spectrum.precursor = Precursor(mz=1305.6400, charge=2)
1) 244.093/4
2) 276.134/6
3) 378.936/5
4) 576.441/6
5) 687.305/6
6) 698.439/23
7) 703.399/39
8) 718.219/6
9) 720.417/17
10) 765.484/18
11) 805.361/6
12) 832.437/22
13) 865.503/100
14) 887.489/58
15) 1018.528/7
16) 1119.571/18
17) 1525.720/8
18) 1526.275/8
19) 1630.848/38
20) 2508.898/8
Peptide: DVFQDDLFPDSLVTWEPVTTGTK (60%)
Measured neutral mass: 2609.265 Da
Labelled peaks:
* 703.399 = y7
* 832.437 = y8
* 1018.528 = y9
* 1119.571 = y10
* 1630.848 = y15

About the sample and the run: Sampled organism(s): Caenorhabditis elegans. Sample conditions: material: whole worms; extract: tryptic digest of worm lysate. Digest: trypsin. The mass spectrometer was Q Exactive.